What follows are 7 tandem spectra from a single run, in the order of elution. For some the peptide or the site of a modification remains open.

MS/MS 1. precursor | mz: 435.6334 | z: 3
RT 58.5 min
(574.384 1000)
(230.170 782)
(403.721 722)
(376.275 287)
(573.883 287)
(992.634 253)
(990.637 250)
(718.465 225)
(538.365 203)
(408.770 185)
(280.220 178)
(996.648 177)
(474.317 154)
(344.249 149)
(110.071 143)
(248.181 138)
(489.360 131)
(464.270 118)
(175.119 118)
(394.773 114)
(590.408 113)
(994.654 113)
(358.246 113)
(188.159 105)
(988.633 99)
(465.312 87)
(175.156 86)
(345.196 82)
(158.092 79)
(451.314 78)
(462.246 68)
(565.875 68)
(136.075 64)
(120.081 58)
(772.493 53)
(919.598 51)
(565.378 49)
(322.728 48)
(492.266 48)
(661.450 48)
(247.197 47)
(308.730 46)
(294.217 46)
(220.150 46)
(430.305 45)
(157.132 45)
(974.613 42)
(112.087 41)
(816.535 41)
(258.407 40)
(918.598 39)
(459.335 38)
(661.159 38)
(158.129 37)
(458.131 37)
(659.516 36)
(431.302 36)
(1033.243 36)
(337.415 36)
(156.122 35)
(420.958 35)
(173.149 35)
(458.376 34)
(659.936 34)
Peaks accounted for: no ion series assigned
Rank 1: unidentified

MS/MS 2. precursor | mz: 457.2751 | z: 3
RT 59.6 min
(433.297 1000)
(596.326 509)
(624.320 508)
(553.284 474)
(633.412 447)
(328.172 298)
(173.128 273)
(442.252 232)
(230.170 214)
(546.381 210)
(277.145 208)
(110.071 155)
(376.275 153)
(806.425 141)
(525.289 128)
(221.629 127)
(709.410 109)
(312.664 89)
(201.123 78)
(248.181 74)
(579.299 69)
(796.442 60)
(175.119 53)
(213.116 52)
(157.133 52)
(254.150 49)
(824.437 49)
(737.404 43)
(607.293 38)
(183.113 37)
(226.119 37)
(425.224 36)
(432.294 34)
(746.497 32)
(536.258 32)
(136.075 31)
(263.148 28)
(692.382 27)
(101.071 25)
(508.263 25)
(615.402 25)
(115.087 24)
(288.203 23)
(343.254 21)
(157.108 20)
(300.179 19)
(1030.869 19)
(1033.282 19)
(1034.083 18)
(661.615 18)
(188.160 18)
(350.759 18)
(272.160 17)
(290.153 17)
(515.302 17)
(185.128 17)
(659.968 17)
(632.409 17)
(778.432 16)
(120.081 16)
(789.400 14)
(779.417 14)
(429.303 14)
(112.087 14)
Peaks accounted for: [(101.071, "immonium Q"), (112.087, "immonium R-NH3"), (157.133, "int AI-CO"), (173.128, "int IS-CO"), (183.113, "int IS-H2O"), (185.128, "int AI"), (201.123, "int IS"), (213.116, "b5++"), (226.119, "int PQ"), (230.170, "tag ion"), (254.150, "int AIS-H2O"), (272.160, "int AIS"), (277.145, "b6++"), (300.179, "a4+"), (312.664, "b7++"), (328.172, "b4+"), (376.275, "y1+"), (425.224, "b5+"), (433.297, "y2+"), (525.289, "a6+"), (536.258, "b6-NH3+"), (546.381, "y3+"), (553.284, "b6+"), (596.326, "a7+"), (607.293, "b7-NH3+"), (615.402, "y4-H2O+"), (624.320, "b7+"), (633.412, "y4+"), (709.410, "a8+"), (737.404, "b8+"), (746.497, "y5+"), (796.442, "a9+"), (806.425, "b9-H2O+"), (824.437, "b9+")]
Rank 1: RGGGPQAISIGK[TMT6plex]
ID confidence: 99%
Chemical formula: C56[13C]4H105N18[15N]O17
Intensity explained: 82%
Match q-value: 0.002

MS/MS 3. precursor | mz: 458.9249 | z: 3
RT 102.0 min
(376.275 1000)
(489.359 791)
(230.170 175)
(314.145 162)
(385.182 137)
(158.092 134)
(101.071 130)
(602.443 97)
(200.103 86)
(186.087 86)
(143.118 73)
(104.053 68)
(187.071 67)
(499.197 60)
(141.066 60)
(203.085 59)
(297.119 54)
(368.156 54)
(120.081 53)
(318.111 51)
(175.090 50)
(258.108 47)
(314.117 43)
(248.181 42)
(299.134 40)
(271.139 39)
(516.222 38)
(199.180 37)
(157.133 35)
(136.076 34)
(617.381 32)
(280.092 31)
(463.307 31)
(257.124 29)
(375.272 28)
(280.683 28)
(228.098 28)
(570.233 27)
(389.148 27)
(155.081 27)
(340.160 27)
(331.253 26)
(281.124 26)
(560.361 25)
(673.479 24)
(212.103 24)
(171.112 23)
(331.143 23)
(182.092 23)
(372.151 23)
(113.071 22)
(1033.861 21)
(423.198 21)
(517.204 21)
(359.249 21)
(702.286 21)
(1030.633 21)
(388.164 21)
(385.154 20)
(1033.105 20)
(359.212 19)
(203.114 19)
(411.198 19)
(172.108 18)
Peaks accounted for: [(101.071, "immonium Q"), (104.053, "immonium M"), (158.092, "a2+"), (172.108, "int AQ-CO"), (175.090, "int AM-CO"), (186.087, "b2+"), (187.071, "int AD"), (200.103, "int AQ"), (203.085, "int AM"), (230.170, "tag ion"), (258.108, "int ADA"), (271.139, "int AQA"), (297.119, "b3-NH3+"), (314.145, "b3+"), (318.111, "int MAD"), (331.143, "int QAM"), (359.249, "y1-NH3+"), (368.156, "b4-NH3+"), (376.275, "y1+"), (385.182, "b4+"), (389.148, "int AMAD"), (489.359, "y2+"), (499.197, "b5-NH3+"), (516.222, "b5+"), (570.233, "b6-NH3+"), (602.443, "y3+"), (673.479, "y4+"), (702.286, "b7+")]
Rank 1: NAQAMADALLK[TMT6plex]
ID confidence: 99%
Chemical formula: C56[13C]4H104N15[15N]O18S
Intensity explained: 77%
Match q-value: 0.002

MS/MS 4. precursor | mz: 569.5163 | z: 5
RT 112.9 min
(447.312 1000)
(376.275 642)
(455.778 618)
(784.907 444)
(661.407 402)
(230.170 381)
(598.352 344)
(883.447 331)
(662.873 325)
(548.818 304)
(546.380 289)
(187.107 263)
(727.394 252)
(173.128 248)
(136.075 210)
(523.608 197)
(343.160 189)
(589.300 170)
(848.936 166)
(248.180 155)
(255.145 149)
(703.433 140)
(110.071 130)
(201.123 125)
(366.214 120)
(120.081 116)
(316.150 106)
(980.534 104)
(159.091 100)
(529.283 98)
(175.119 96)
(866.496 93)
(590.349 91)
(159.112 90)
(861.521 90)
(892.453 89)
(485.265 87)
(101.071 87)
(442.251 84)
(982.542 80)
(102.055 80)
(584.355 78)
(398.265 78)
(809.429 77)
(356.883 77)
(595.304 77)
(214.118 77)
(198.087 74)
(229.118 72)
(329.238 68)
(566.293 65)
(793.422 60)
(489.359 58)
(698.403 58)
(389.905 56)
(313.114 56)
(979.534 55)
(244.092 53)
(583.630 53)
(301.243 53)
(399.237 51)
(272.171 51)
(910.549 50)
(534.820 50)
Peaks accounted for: [(101.071, "immonium Q"), (102.055, "immonium E"), (110.071, "immonium H"), (159.091, "immonium W"), (159.112, "int SV-CO"), (173.128, "int SI-CO"), (187.107, "int SV"), (201.123, "int SI"), (229.118, "int VE"), (230.170, "tag ion"), (244.092, "int DQ"), (316.150, "int SID"), (366.214, "b5+++"), (376.275, "y1+"), (398.265, "b3++"), (399.237, "b6+++"), (442.251, "b7+++"), (447.312, "y2+"), (455.778, "b4++"), (485.265, "b8+++"), (523.608, "b9+++"), (546.380, "y3+"), (548.818, "b5++"), (566.293, "b10+++"), (595.304, "b11+++"), (598.352, "b6++"), (661.407, "y4+"), (662.873, "b7++"), (727.394, "b8++"), (784.907, "b9++"), (848.936, "b10++"), (861.521, "y6+"), (883.447, "b11-H2O++"), (892.453, "b11++"), (910.549, "b4+")]
Rank 1: [TMT6plex]-K[TMT6plex]AHDWVEEDQSVVSIDVAK[TMT6plex] with an M+1 precursor
ID confidence: 99%
Chemical formula: C118[13C]12H207N28[15N]3O39
Intensity explained: 74%
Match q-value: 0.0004

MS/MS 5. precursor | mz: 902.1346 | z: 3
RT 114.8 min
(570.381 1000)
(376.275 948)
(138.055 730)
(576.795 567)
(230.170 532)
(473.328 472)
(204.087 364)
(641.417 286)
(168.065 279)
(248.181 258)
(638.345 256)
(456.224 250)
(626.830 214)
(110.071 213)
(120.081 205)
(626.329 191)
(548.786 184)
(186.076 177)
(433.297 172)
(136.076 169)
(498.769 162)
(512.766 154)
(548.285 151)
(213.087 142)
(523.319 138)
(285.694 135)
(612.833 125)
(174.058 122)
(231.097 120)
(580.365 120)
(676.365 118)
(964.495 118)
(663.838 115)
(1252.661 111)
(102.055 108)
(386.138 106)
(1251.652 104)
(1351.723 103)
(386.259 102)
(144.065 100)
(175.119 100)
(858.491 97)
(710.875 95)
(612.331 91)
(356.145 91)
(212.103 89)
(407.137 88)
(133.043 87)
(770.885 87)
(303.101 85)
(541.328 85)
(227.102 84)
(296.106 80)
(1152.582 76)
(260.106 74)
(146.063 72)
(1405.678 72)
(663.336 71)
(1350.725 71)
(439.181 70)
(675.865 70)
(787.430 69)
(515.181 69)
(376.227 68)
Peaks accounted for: [(102.055, "immonium E"), (136.076, "immonium Y"), (175.119, "y1+"), (230.170, "tag ion"), (456.224, "y8++"), (570.381, "b3+"), (638.345, "y5+")]
Rank 1: [TMT6plex]-LNIK[TMT6plex]M[Oxidation]QSYNPEGESSGRYR with an M+1 precursor
ID confidence: 35%
Other possibilities: [TMT6plex]-LNIK[TMT6plex]MQSYNP[Oxidation]EGESSGRYR with an M+1 precursor, 5%; other, 60%
Positional isomers that this scan does not fully resolve.

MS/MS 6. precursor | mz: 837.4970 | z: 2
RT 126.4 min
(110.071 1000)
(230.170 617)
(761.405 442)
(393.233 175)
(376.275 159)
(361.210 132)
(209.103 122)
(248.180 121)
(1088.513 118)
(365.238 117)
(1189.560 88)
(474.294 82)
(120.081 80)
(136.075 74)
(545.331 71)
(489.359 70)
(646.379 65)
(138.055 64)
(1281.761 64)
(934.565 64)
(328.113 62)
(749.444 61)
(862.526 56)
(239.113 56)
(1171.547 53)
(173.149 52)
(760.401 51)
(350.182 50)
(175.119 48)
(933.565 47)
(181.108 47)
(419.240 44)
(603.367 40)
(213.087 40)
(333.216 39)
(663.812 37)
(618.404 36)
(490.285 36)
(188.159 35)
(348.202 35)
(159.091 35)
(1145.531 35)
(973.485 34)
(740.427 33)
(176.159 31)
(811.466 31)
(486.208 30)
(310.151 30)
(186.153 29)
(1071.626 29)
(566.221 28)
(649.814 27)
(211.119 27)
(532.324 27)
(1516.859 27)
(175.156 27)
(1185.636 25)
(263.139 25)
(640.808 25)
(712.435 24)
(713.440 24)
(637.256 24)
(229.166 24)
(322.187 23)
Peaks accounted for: [(110.071, "immonium H"), (136.075, "immonium Y"), (230.170, "tag ion"), (322.187, "int LHA"), (348.202, "int PLH"), (365.238, "a1+"), (376.275, "y1+"), (393.233, "b1+"), (419.240, "int PLHA"), (489.359, "y2+"), (490.285, "b2+"), (532.324, "int PLHAI"), (603.367, "b3+"), (618.404, "y3+"), (712.435, "a4+"), (713.440, "a4+ iso1"), (740.427, "b4+"), (749.444, "y4+"), (811.466, "b5+"), (862.526, "y5+"), (933.565, "y6+"), (934.565, "y6+ iso1")]
Rank 1: [TMT6plex]-YPLHAIMEIK[TMT6plex] with an M+1 precursor
ID confidence: 99%
Chemical formula: C73[13C]8H131N15[15N]2O18S
Intensity explained: 52%
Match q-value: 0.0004

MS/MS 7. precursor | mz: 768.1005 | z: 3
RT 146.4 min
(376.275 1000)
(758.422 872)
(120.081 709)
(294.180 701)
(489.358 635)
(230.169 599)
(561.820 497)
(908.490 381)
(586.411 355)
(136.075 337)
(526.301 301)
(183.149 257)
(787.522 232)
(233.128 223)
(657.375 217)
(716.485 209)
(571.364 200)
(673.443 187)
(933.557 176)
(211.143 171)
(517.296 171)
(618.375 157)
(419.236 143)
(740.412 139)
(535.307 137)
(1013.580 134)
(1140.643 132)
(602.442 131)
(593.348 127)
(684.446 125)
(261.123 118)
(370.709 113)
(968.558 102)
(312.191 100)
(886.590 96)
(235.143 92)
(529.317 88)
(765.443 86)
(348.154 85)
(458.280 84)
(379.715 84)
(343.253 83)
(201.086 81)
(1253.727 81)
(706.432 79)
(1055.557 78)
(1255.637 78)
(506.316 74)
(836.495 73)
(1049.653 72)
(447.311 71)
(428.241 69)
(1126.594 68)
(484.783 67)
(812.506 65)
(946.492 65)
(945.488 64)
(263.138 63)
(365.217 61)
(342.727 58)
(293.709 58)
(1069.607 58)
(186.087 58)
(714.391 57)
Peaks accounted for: [(120.081, "immonium F"), (136.075, "immonium Y"), (230.169, "tag ion"), (293.709, "y3++"), (343.253, "b1+"), (348.154, "int FAE"), (376.275, "y1+"), (458.280, "y6-H2O++"), (489.358, "y2+"), (506.316, "b2+"), (586.411, "y3+"), (593.348, "b3+"), (673.443, "y4+"), (706.432, "b4+"), (908.490, "b6+"), (933.557, "y6+"), (1055.557, "b7+"), (1126.594, "b8+"), (1255.637, "b9+")]
Rank 1: [TMT6plex]-LYSLSDFAELPYSPLK[TMT6plex] with an M+1 precursor
ID confidence: 99%
Chemical formula: C104[13C]8H171N19[15N]2O30
Intensity explained: 42%
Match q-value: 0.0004

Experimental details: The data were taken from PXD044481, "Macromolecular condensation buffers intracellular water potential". Sample origin: Mus musculus. The sample: material: primary lung fibroblasts; tmt channels: control, hypoosmotic, hyperosmotic, low temperature, high temperature (duplicates) mixed in one run. Protein cleavage by trypsin. Fragment spectra were generated by HCD and measured on Q Exactive.